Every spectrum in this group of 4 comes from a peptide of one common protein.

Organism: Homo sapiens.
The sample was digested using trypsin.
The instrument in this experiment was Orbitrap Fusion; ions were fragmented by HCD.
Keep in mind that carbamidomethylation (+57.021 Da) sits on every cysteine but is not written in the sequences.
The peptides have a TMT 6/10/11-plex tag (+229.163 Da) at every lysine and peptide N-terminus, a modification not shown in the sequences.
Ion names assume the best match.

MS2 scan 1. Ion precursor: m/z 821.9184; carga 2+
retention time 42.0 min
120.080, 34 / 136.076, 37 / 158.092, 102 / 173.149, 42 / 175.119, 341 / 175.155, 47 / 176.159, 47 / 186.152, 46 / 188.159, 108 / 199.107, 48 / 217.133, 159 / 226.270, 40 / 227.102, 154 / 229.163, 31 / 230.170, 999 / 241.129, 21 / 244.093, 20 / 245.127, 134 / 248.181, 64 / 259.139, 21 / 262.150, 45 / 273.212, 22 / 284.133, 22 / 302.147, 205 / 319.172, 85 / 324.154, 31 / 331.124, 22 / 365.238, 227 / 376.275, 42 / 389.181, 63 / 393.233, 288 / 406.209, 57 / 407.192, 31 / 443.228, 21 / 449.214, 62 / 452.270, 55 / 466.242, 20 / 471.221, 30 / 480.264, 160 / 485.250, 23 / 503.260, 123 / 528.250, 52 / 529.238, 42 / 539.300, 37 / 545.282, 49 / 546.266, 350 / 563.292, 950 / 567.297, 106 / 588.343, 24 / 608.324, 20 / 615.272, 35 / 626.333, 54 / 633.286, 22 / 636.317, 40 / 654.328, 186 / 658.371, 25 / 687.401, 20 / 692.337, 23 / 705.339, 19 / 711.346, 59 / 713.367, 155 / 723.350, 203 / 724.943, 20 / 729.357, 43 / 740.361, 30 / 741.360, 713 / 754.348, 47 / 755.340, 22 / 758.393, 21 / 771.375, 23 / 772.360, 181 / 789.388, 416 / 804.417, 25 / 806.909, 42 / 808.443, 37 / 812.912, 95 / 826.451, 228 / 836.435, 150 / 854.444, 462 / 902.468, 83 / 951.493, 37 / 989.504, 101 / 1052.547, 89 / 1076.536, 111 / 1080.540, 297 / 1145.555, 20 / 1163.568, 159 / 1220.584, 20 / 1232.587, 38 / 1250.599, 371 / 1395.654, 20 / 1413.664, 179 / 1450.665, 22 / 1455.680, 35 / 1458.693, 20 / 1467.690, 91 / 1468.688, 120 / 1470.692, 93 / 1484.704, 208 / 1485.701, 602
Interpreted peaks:
- imm(F), 120.080
- imm(Y), 136.076
- y1-NH3, 158.092
- y1, 175.119
- int. PE-CO, 199.107
- int. PE, 227.102
- whole tag, 230.170
- y2-NH3, 245.127
- y2, 262.150
- y3-NH3, 302.147
- y3, 319.172
- int. PEP, 324.154
- a1, 365.238
- int. PFGS, 389.181
- b1, 393.233
- y8-NH3++, 443.228
- y4-NH3, 449.214
- a2, 452.270
- y4, 466.242
- int. PEPF, 471.221
- b2, 480.264
- a3, 539.300
- y5-H2O, 545.282
- y5-NH3, 546.266
- y5, 563.292
- b3, 567.297
- int. PEPFGS, 615.272
- a4, 626.333
- b4-H2O, 636.317
- b4, 654.328
- y6, 692.337
- a5, 713.367
- b5-H2O, 723.350
- b5, 741.360
- y7-H2O, 771.375
- y7-NH3, 772.360
- y7, 789.388
- precursor-H2O++, 812.912
- a6, 826.451
- b6-H2O, 836.435
- b6, 854.444
- y8, 902.468
- b7, 951.493
- y9, 989.504
- a8, 1052.547
- y10, 1076.536
- b8, 1080.540
- y11-H2O, 1145.555
- y11, 1163.568
- y12-H2O, 1232.587
- y12, 1250.599
Peptide: YSSSSIPEPFGSR
Confidence: secure

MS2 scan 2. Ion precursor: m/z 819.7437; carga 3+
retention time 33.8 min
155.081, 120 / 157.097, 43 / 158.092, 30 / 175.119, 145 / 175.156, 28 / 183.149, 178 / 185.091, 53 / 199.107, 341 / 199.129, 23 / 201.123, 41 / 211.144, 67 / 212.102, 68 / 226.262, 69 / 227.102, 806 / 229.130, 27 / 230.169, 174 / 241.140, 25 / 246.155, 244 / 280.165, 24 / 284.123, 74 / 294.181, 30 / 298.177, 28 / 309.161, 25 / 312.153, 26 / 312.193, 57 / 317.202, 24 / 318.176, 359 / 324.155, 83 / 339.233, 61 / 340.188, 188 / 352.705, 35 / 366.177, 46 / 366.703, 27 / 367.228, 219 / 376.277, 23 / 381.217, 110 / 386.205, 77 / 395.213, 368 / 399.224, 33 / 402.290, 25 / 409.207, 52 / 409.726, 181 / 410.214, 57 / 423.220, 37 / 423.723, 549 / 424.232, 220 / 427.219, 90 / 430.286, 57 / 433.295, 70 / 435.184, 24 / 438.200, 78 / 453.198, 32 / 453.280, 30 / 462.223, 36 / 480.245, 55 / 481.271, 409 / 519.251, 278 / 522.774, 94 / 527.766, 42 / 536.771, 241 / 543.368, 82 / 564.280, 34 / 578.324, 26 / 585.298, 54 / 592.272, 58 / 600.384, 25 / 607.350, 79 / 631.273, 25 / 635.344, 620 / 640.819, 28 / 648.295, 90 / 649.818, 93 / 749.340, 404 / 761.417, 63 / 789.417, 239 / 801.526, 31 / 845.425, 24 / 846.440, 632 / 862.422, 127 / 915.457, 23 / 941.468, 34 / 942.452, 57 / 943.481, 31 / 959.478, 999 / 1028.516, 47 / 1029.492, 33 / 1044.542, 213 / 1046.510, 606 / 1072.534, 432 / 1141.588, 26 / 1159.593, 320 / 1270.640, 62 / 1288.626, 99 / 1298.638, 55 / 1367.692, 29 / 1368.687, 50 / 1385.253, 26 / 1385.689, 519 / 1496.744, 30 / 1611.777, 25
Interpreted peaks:
- int. GP, 155.081
- int. SP-CO, 157.097
- y1-NH3, 158.092
- y1, 175.119
- int. PI-CO, 183.149
- int. SP, 185.091
- int. PE-CO, 199.107
- int. LS, 201.123
- int. PI, 211.144
- int. GGP, 212.102
- int. PE, 227.102
- y2-NH3, 229.130
- whole tag, 230.169
- b3++, 241.140
- y2, 246.155
- int. LSP-H2O, 280.165
- int. GPE, 284.123
- int. PIT-H2O, 294.181
- int. LSP, 298.177
- int. PIT, 312.193
- b5++, 318.176
- int. PEP, 324.155
- a1, 339.233
- int. PEL, 340.188
- int. PGPGG, 366.177
- b6++, 366.703
- b1, 367.228
- b7-H2O++, 386.205
- b7++, 395.213
- int. SPIT, 399.224
- b8++, 423.723
- int. PELS, 427.219
- int. PGGPE, 438.200
- int. PEPE, 453.198
- a3, 453.280
- y9++, 480.245
- b3, 481.271
- y5, 519.251
- b10-H2O++, 527.766
- b10++, 536.771
- b4, 578.324
- b11++, 585.298
- a5, 607.350
- y6-NH3, 631.273
- b5, 635.344
- b12-H2O++, 640.819
- y6, 648.295
- b12++, 649.818
- y7, 749.340
- b7, 789.417
- b8, 846.440
- y8, 862.422
- y9-H2O, 941.468
- y9-NH3, 942.452
- y9, 959.478
- a10, 1044.542
- y10, 1046.510
- b10, 1072.534
- y11-H2O, 1141.588
- y11, 1159.593
- a12, 1270.640
- y12, 1288.626
- b12, 1298.638
- y13, 1385.689
- y15, 1611.777
Peptide: HGGPGPGGPEPELSPITEGSEAR
Confidence: secure

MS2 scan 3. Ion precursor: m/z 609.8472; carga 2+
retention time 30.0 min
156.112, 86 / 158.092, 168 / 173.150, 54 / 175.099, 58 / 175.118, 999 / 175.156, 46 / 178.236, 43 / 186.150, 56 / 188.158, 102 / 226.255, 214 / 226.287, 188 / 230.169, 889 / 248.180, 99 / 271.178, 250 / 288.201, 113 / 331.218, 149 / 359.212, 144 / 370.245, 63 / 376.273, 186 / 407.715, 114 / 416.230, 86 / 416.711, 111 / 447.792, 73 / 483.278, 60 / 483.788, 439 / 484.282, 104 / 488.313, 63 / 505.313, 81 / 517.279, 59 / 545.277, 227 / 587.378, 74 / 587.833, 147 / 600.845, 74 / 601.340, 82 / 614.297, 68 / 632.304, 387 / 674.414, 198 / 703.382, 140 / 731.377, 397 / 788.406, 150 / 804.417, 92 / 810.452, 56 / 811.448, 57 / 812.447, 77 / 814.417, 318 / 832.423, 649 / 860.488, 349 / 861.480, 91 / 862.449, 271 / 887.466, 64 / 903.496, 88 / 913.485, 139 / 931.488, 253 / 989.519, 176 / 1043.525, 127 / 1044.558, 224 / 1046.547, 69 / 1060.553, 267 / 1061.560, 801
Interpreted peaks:
- y1-NH3, 158.092
- y1, 175.118
- whole tag, 230.169
- y2-NH3, 271.178
- y2, 288.201
- a1, 331.218
- b1, 359.212
- y3-NH3, 370.245
- b2, 416.230
- y4, 488.313
- a3, 517.279
- b3, 545.277
- y5, 587.378
- precursor-H2O++, 600.845
- precursor-NH3++, 601.340
- b4-H2O, 614.297
- b4, 632.304
- y6, 674.414
- a5, 703.382
- b5, 731.377
- b6-H2O, 814.417
- b6, 832.423
- y8, 860.488
- a7, 903.496
- b7-H2O, 913.485
- b7, 931.488
- b8, 1044.558
Peptide: EGESVTVLR
Confidence: secure

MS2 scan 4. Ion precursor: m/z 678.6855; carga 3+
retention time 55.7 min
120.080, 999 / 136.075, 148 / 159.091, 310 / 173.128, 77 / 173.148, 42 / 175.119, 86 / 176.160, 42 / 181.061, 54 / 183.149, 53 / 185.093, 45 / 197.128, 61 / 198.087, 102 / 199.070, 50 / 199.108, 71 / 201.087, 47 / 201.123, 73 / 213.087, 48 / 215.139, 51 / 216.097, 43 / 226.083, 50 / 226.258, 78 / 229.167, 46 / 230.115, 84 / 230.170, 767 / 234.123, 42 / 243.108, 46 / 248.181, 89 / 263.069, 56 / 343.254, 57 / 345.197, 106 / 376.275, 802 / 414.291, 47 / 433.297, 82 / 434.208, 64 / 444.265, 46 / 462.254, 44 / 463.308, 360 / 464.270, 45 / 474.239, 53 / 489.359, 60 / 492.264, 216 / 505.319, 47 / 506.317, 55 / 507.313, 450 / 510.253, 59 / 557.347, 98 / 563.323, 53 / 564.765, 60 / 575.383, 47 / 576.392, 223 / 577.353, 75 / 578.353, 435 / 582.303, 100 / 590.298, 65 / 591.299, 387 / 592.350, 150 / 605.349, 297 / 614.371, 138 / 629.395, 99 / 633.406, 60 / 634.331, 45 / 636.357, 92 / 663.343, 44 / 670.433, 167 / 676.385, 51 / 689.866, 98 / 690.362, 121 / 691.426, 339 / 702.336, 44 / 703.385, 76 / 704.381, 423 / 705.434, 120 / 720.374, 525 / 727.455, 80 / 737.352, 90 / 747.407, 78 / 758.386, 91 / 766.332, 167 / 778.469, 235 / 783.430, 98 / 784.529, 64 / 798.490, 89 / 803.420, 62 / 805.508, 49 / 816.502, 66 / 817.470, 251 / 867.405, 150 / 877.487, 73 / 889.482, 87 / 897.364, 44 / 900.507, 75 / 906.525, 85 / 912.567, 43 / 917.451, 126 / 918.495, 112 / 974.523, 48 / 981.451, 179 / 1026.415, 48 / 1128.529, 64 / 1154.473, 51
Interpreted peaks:
- imm(F), 120.080
- whole tag, 230.170
- b1, 345.197
- y1, 376.275
- a2, 464.270
- b2, 492.264
- y2, 507.313
- a3, 577.353
- y3, 578.353
- b3, 605.349
- b4, 720.374
- y5, 778.469
- b5, 867.405
- y6, 906.525
- b6-CH4SO, 917.451
- b6, 981.451
- b7, 1128.529
Peptide: DFLDM(+15.99)NFQSLAMK
Confidence: secure

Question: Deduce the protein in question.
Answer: RelA-associated inhibitor (PPP1R13L, Q8WUF5).

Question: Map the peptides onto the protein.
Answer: DFLDMNFQSLAMK (11-23), YSSSSIPEPFGSR (70-82), HGGPGPGGPEPELSPITEGSEAR (554-576), EGESVTVLR (781-789).

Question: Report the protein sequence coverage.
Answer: Coverage by residue: 58 of 828 (7%).